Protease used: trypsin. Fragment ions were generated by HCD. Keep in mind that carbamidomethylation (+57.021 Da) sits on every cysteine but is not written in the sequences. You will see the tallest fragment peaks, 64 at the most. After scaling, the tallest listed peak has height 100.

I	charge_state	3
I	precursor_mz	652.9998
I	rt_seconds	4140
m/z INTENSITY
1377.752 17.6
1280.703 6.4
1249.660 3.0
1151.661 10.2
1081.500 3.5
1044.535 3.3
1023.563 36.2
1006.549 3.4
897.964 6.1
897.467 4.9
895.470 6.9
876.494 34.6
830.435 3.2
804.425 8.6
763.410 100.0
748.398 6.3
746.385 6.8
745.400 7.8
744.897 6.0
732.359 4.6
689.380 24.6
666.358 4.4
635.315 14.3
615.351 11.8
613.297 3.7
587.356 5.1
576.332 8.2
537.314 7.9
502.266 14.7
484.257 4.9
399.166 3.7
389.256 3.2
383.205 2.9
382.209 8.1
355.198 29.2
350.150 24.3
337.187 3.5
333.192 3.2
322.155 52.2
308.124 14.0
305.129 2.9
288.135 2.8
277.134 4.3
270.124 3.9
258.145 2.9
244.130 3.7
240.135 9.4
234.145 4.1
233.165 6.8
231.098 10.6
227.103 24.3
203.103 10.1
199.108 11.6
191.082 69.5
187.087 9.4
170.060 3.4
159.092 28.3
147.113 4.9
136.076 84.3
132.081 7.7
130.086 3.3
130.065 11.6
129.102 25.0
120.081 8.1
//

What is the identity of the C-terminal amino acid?
K = lysine.

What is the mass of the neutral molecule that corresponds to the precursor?
1955.978 Da, where the mass equals 3 times (m/z − 1.00728).

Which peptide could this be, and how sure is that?
YWTEPEKFLPERFSK
Estimated confidence: firm

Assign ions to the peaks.
120.081 immonium F; 129.102 y1-H2O; 130.086 y1-NH3; 136.076 immonium Y; 147.113 y1; 159.092 immonium W; 199.108 internal EP-CO; 203.103 internal TE-CO; 227.103 internal EP; 231.098 internal TE; 234.145 y2; 240.135 internal EK-H2O; 258.145 internal EK; 270.124 internal WT-H2O; 288.135 internal WT; 322.155 a2; 337.187 internal PEK-H2O; 350.150 b2; 355.198 internal PEK; 382.209 y6^2+; 383.205 internal PER; 389.256 internal KFL; 502.266 internal PEKF; 537.314 y4; 576.332 y9^2+; 615.351 internal PEKFL; 666.358 y5; 689.380 y11^2+; 744.897 y12-H2O^2+; 745.400 y6-H2O; 746.385 y6-NH3; 763.410 y6; 804.425 y13^2+; 876.494 y7; 897.467 y14^2+; 897.964 y14^2+ isotope; 1023.563 y8; 1081.500 b8; 1151.661 y9; 1280.703 y10; 1377.752 y11

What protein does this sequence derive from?
Cytochrome P450 3A4 (CYP3A4, P08684), residues 407 to 421; number of other genes with the same peptide: 1.

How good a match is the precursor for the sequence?
Calculated m/z: 653.0000; error: -0.3 ppm.